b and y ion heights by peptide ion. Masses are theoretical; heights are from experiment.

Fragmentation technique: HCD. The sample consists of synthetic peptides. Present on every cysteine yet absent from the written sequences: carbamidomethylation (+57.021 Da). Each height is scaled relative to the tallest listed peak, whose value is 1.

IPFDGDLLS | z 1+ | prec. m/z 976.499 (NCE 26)
871.456;0.78 "b(8)"
863.415;0.43 "y(8)"
766.362;0.03 "y(7)"
758.372;1.00 "b(7)"
645.288;0.64 "b(6)"
619.293;0.04 "y(6)"
530.261;0.05 "b(5)"
473.239;0.15 "b(4)"
358.213;0.08 "b(3)"
211.144;0.07 "b(2)"

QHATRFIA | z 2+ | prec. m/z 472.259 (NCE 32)
815.452;0.05 "y(7)"
741.379;0.02 "b(6)"
678.393;1.00 "y(6)"
607.356;0.30 "y(5)"
506.309;0.05 "y(4)"
427.735;0.09 "b(7)++"
408.230;0.24 "y(7)++"
371.193;0.02 "b(6)++"
337.162;0.02 "b(3)"
297.659;0.01 "b(5)++"
266.125;0.04 "b(2)"
203.139;0.03 "y(2)"

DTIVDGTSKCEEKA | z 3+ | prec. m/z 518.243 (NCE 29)
1124.489;0.06 "y(10)"
1009.462;0.04 "y(9)"
952.440;0.01 "y(8)"
851.393;0.04 "y(7)"
764.361;0.02 "y(6)"
719.348;0.01 "y(13)++"
668.824;0.59 "y(12)++"
636.266;0.04 "y(5)"
612.282;1.00 "y(11)++"
603.769;0.06 "b(11)++"
562.748;0.53 "y(10)++"
505.235;0.24 "y(9)++"
476.724;0.02 "y(8)++"
476.235;0.02 "y(4)"
426.200;0.02 "y(7)++"
347.193;0.05 "y(3)"
330.166;0.05 "b(3)"
218.150;0.07 "y(2)"
217.082;0.26 "b(2)"